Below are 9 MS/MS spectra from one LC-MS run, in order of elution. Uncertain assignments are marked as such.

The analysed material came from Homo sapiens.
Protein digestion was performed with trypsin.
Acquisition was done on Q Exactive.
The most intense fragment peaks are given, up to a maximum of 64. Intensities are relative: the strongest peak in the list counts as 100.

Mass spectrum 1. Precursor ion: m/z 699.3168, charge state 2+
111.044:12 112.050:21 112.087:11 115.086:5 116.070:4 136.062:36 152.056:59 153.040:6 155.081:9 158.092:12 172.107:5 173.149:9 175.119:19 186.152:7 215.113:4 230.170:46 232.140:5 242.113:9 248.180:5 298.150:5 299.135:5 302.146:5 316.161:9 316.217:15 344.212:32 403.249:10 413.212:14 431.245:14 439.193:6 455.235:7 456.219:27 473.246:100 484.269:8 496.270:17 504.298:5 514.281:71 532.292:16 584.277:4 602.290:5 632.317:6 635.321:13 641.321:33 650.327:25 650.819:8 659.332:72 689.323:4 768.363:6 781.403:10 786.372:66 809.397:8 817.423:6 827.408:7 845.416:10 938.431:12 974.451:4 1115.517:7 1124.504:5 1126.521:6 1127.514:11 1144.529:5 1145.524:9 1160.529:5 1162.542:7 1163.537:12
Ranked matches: {"(+229.16)-NST(+79.97)PSEPGSGR": "90%", "(+229.16)-NSTPS(+79.97)EPGSGR": "5%"}
The fragments leave the site open.
Theoretical neutral mass: 1396.6187 Da; Error: +0.3 ppm; Bonds covered: 8 of 10; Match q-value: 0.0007
Annotation, assuming the first:
112.087 → immonium R-NH3
155.081 → int(PG)
158.092 → y1-NH3
175.119 → y1
215.113 → y2-NH3
230.170 → intact tag
232.140 → y2
242.113 → int(PGS)
299.135 → int(PGSG)
302.146 → y3-NH3
316.217 → a1
344.212 → b1
403.249 → a2
431.245 → b2
455.235 → y5-H2O
456.219 → y5-NH3
473.246 → y5
514.281 → b3-H3PO4
584.277 → y6-H2O
602.290 → y6
650.327 → parent-H3PO4^2
689.323 → y7
768.363 → y8-H2O
786.372 → y8
827.408 → b6-H3PO4

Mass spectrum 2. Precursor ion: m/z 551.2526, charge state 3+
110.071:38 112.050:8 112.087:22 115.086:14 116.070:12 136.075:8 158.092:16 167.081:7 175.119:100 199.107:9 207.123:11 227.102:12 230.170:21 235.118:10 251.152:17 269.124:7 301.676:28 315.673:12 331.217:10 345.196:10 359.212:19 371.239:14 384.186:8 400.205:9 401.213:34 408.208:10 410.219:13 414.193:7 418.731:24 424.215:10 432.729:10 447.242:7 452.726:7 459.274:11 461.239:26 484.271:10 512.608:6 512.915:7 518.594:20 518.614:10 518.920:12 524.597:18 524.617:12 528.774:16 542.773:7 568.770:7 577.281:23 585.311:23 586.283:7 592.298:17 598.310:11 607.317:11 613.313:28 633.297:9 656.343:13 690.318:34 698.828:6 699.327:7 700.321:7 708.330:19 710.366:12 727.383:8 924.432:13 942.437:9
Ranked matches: {"(+229.16)-DREPHGYS(+79.97)PER": "99%"}
Theoretical neutral mass: 1650.7354 Da; Error: +0.3 ppm; Bonds covered: 8 of 10; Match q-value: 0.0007
Annotation:
110.071 → immonium H
112.087 → immonium R-NH3
136.075 → immonium Y
158.092 → y1-NH3
175.119 → y1
199.107 → int(EP-CO)
207.123 → int(PH-CO)
227.102 → int(EP)
230.170 → intact tag
235.118 → int(PH)
251.152 → b2^2
315.673 → b3^2
345.196 → b1
384.186 → y3-NH3
401.213 → y3
414.193 → y7-H3PO4^2
424.215 → b5-NH3^2
432.729 → b5^2
452.726 → b6-NH3^2
461.239 → b6^2
484.271 → b2-NH3
518.594 → parent-H3PO4^3
542.773 → b7^2
577.281 → b8-H3PO4^2
613.313 → b3-NH3
633.297 → y5-H3PO4
690.318 → y6-H3PO4
710.366 → b4-NH3
924.432 → y8-H3PO4

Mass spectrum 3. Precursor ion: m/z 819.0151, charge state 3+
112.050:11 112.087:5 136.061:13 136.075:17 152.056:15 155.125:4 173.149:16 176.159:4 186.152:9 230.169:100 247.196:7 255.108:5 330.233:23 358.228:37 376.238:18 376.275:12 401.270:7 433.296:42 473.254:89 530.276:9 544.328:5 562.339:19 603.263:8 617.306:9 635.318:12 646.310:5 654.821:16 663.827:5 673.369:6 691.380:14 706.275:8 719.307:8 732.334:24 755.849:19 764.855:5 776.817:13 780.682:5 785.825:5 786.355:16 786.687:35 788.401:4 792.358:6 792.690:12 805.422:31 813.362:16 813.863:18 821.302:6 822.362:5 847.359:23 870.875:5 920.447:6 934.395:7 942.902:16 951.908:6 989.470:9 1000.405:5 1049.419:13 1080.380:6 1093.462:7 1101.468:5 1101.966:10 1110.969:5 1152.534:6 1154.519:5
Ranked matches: no peptide assigned

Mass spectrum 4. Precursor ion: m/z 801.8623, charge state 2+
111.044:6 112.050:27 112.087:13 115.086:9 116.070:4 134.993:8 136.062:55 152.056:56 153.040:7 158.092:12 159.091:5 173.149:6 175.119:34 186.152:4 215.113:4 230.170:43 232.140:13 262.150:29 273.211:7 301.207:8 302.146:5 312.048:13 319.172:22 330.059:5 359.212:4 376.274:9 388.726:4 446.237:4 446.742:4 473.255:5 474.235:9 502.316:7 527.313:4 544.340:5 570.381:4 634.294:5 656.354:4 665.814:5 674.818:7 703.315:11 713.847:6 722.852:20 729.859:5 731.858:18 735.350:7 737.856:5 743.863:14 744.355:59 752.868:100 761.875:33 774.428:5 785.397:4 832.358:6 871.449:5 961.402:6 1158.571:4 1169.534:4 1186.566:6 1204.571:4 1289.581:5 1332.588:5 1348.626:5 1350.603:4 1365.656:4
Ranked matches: {"(+229.16)-ASREES(+79.97)WESGR": "99%"}
Theoretical neutral mass: 1601.7038 Da; Error: +3.9 ppm; Bonds covered: 6 of 10; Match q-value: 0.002
Annotation:
112.087 → immonium R-NH3
158.092 → y1-NH3
159.091 → immonium W
175.119 → y1
215.113 → y2-NH3
230.170 → intact tag
232.140 → y2
273.211 → a1
301.207 → b1
302.146 → y3-NH3
319.172 → y3
527.313 → b3-NH3
544.340 → b3
634.294 → y5
656.354 → b4-NH3
665.814 → b10-H3PO4^2
703.315 → y6-H3PO4
752.868 → parent-H3PO4^2
785.397 → b5-NH3
832.358 → y7-H3PO4
871.449 → b6-H3PO4
961.402 → y8-H3PO4
1186.566 → b8-H3PO4

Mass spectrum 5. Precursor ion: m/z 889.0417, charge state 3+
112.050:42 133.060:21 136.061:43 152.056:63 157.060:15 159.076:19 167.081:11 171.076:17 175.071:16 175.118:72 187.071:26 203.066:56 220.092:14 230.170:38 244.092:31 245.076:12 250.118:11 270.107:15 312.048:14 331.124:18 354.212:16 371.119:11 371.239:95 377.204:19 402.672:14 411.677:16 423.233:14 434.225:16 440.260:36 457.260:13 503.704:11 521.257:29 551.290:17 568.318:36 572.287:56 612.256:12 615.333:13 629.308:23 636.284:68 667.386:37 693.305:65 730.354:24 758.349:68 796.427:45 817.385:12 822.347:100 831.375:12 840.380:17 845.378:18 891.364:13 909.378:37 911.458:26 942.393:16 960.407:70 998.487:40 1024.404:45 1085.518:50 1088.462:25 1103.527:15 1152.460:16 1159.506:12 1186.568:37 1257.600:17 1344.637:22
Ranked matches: {"(+229.16)-M(+15.99)GSDGESDQASATSSDEVQS(+79.97)PVR": "99%"}
Theoretical neutral mass: 2664.1061 Da; Error: -1.1 ppm; Bonds covered: 11 of 22
Annotation:
157.060 → int(SS-H2O)
159.076 → int(AS)
175.071 → int(SS)
175.118 → y1
187.071 → int(GE)
203.066 → int(SD)
230.170 → intact tag
244.092 → int(DQ)
245.076 → int(DE)
331.124 → int(SDQ)
354.212 → y3-NH3
371.239 → y3
377.204 → b1
434.225 → b2
440.260 → y4-H3PO4
457.260 → b3-CH4SO
521.257 → b3
568.318 → y5-H3PO4
572.287 → b4-CH4SO
629.308 → y12-H3PO4^2
636.284 → b4
667.386 → y6-H3PO4
693.305 → b5
758.349 → b6-CH4SO
796.427 → y7-H3PO4
822.347 → b6
845.378 → b7-CH4SO
891.364 → b7-H2O
909.378 → b7
911.458 → y8-H3PO4
960.407 → b8-CH4SO
998.487 → y9-H3PO4
1024.404 → b8
1085.518 → y10-H3PO4
1088.462 → b9-CH4SO
1152.460 → b9
1159.506 → b10-CH4SO
1186.568 → y11-H3PO4
1257.600 → y12-H3PO4
1344.637 → y13-H3PO4

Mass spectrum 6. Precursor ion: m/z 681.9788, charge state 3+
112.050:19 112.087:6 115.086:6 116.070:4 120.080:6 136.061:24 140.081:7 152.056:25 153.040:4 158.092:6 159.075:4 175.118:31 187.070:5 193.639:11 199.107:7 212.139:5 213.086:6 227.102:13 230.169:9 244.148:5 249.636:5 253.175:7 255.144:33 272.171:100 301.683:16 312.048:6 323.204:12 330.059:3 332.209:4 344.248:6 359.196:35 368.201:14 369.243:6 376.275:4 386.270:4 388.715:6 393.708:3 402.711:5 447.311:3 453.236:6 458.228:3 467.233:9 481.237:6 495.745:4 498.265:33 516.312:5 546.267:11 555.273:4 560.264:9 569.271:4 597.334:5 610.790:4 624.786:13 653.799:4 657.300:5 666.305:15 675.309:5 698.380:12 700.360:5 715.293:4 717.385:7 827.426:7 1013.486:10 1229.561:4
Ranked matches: {"(+229.16)-RFS(+79.97)DSEGEETVPEPR": "99%"}
Theoretical neutral mass: 2042.9149 Da; Error: -0.2 ppm; Bonds covered: 9 of 14; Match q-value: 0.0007
Annotation:
112.087 → immonium R-NH3
120.080 → immonium F
158.092 → y1-NH3
159.075 → int(EG-CO)
175.118 → y1
187.070 → int(EG)
193.639 → b1^2
199.107 → int(PE-CO)
227.102 → int(PE)
230.169 → intact tag
249.636 → y4^2
255.144 → y2-NH3
272.171 → y2
301.683 → b3-H3PO4^2
359.196 → b4-H3PO4^2
386.270 → b1
402.711 → b5-H3PO4^2
467.233 → b6-H3PO4^2
481.237 → y4-NH3
495.745 → b7-H3PO4^2
498.265 → y4
516.312 → b2-NH3
560.264 → b8-H3PO4^2
597.334 → y5
624.786 → b9-H3PO4^2
675.309 → b10-H3PO4^2
698.380 → y6
715.293 → b10-H2O^2
717.385 → b4-H3PO4
827.426 → y7
1013.486 → y9
1229.561 → y11

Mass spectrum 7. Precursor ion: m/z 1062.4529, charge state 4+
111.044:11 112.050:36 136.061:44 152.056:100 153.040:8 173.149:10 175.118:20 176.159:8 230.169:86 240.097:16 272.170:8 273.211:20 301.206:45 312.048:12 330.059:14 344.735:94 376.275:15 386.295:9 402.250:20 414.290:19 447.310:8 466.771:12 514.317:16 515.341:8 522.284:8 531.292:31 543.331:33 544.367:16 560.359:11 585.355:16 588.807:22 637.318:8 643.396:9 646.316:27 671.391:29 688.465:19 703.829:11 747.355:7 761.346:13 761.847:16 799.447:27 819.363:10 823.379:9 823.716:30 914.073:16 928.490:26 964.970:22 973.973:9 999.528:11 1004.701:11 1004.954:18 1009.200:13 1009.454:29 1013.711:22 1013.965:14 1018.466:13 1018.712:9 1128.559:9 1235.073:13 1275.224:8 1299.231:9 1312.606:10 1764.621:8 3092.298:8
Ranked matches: {"(+229.16)-ALEQQEAES(+79.97)DSS(+79.97)DTEEK(+229.16)DDDDDDEEDVGK(+229.16)R": "25%", "(+229.16)-ALEQQEAES(+79.97)DS(+79.97)SDTEEK(+229.16)DDDDDDEEDVGK(+229.16)R": "20%", "(+229.16)-ALEQQEAESDS(+79.97)S(+79.97)DTEEK(+229.16)DDDDDDEEDVGK(+229.16)R": "15%", "(+229.16)-ALEQQEAES(+79.97)DSSDT(+79.97)EEK(+229.16)DDDDDDEEDVGK(+229.16)R": "15%"}
The fragments leave the site open.
Annotation, assuming the first:
175.118 → y1
230.169 → intact tag
273.211 → a1
301.206 → b1
344.735 → y4^2
386.295 → a2
402.250 → y5^2
414.290 → b2
466.771 → y6^2
515.341 → a3
522.284 → y7-H2O^2
531.292 → y7^2
543.331 → b3
588.807 → y8^2
637.318 → y9-H2O^2
643.396 → a4
646.316 → y9^2
671.391 → b4
688.465 → y4
703.829 → y10^2
761.346 → y11^2
761.847 → y11^2+i
799.447 → b5
823.379 → y17^3
928.490 → b6
999.528 → b7
1128.559 → b8
1312.606 → b10-H3PO4

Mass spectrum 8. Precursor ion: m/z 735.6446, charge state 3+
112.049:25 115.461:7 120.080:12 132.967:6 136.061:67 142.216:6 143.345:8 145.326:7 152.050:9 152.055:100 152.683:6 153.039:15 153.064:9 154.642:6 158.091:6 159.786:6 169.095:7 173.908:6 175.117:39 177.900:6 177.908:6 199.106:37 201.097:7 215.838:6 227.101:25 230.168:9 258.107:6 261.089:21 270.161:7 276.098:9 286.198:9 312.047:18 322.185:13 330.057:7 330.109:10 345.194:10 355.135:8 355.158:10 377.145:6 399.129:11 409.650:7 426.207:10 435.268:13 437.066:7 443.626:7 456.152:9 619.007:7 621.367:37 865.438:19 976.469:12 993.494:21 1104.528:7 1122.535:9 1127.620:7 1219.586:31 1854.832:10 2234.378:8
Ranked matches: {"(+42.01)-AM(+15.99)S(+79.97)SGGSGGGVPEQEDSVLFR": "45%", "(+42.01)-AM(+15.99)SSGGS(+79.97)GGGVPEQEDSVLFR": "30%", "(+42.01)-AM(+15.99)SS(+79.97)GGSGGGVPEQEDSVLFR": "20%"}
The fragments leave the site open.
Annotation, assuming the first:
120.080 → immonium F
158.091 → y1-NH3
175.117 → y1
261.089 → b2
322.185 → y2
330.109 → b3-H3PO4
355.158 → int(PEQ)
435.268 → y3
621.367 → y5
865.438 → y7
976.469 → y8-NH3
993.494 → y8
1104.528 → y9-H2O
1122.535 → y9
1219.586 → y10

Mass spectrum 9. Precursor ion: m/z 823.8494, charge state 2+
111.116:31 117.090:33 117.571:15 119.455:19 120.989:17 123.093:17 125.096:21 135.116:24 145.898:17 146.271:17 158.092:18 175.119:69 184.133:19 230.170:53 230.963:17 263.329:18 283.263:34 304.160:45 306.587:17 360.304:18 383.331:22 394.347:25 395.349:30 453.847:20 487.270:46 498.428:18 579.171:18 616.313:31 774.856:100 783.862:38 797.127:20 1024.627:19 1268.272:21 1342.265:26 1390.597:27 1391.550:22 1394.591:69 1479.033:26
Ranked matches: {"(+229.16)-GAEETS(+79.97)WSGEER": "40%", "(+229.16)-GAEET(+79.97)SWSGEER": "35%", "(+229.16)-GAEETSWS(+79.97)GEER": "15%"}
The fragments leave the site open.
Annotation, assuming the first:
158.092 → y1-NH3
175.119 → y1
230.170 → intact tag
304.160 → y2
487.270 → b3
616.313 → b4
774.856 → parent-H3PO4^2